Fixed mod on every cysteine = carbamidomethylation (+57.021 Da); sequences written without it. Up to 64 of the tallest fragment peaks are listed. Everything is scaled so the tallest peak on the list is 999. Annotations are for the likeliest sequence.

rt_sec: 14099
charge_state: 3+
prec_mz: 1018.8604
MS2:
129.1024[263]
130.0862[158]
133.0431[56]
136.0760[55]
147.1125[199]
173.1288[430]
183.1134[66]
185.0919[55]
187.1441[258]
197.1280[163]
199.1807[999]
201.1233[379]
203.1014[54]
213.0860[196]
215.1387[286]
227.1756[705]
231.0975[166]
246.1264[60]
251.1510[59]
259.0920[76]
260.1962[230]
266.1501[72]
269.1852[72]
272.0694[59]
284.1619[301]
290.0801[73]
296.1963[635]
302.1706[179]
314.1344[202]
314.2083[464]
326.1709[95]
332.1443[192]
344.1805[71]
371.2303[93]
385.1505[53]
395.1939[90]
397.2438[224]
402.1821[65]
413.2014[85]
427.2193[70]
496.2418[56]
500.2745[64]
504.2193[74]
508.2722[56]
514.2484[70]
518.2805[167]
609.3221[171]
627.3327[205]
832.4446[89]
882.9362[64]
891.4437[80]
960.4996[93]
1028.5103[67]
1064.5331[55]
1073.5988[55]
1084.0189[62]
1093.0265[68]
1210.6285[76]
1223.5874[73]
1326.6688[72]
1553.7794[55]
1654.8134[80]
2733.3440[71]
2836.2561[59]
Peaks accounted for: {"y1": 147.1125, "y2": 260.1962, "y4": 518.2805, "y7": 832.4446, "y8": 960.4996, "y9": 1073.5988, "y10": 1210.6285, "y15(2+)": 891.4437, "b2": 227.1756, "b3": 314.2083, "y1-H2O": 129.1024, "y1-NH3": 130.0862, "y3-H2O": 371.2303, "y4-H2O": 500.2745, "y15-NH3(2+)": 882.9362, "y18-NH3(2+)": 1084.0189, "b3-H2O": 296.1963, "a2": 199.1807, "int(LS-CO)": 173.1288, "int(LS-H2O)": 183.1134, "int(LT-CO)": 187.1441, "int(LT-H2O)": 197.1280, "int(LS)": 201.1233, "int(TE-CO)": 203.1014, "int(TE-H2O)": 213.0860, "int(LT)": 215.1387, "int(TE)": 231.0975, "int(HL)": 251.1510, "int(EE)": 259.0920, "int(EC-H2O)": 272.0694, "int(SLT-H2O)": 284.1619, "int(EC)": 290.0801, "int(SLT)": 302.1706, "int(TET-H2O)": 314.1344, "int(LTE-H2O)": 326.1709, "int(TET)": 332.1443, "int(LTE)": 344.1805, "int(CLQ)": 402.1821, "C(cam) immonium": 133.0431}
ID: ILSLTETIECLQTNIDHLQSQVEELK (confidence 90%)
Modifications: only the fixed ones; Molecular formula: C131H220N34O47S; Calculated mass: 3053.5591 Da; Error: +0.1 ppm; Share of listed intensity explained: 79%; From protein: Cerebellar degeneration-related protein 2 (CDR2, Q01850); Species: Homo sapiens; Order taken from the database: L4-L11, Q12-D16, S20-V22

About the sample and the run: Sampled organism(s): Homo sapiens. Sample details: strain: HUVEC (primary human umbilical vein endothelial cells); material: endothelial cells; treatment: interleukin 1-beta; extract: nuclear protein fraction; method: label-free DDA, Q Exactive. The peptides result from digestion with trypsin. Fragmentation by HCD.